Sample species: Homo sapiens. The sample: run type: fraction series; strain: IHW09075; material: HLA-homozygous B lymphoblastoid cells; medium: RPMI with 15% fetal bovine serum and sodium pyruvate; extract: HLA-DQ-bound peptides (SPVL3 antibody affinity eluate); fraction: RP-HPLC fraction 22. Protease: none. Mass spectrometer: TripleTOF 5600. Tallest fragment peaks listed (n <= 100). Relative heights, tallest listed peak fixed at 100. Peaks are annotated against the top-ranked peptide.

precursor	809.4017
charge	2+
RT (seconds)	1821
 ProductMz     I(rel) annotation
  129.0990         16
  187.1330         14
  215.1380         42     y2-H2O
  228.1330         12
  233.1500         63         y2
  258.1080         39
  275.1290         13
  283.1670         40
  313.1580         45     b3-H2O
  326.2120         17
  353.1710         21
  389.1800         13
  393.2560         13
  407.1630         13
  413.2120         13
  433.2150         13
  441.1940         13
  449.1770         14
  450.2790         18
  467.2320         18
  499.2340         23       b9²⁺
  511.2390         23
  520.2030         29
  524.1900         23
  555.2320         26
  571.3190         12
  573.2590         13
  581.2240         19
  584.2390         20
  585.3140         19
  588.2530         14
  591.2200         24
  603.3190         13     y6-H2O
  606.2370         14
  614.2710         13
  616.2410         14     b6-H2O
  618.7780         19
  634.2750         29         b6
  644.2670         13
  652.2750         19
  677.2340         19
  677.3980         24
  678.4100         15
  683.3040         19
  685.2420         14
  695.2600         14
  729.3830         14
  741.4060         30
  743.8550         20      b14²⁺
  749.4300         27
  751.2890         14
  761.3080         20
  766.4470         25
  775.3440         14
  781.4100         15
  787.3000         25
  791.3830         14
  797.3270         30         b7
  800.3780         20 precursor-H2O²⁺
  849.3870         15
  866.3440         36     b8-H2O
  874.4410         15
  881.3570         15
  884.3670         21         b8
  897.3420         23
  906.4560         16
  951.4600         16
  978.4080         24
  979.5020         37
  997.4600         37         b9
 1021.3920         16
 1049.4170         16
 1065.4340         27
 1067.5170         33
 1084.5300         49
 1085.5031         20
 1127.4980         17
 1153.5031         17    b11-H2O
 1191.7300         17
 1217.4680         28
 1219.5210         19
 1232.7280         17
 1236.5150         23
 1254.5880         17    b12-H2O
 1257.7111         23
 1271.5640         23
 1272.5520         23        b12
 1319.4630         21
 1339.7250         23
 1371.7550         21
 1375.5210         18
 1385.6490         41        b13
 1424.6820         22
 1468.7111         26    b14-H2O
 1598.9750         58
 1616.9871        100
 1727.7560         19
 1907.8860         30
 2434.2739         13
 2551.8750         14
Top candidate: DSKDSTYSLSSTLTL
Confidence in the match: secure
Modifications: none; Elemental formula: C68H112N16O29; Precursor mass error: +6.6 ppm; Explained intensity: 23%; Bonds covered: 7 of 14; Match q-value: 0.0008; Neutral mass: 1616.789 Da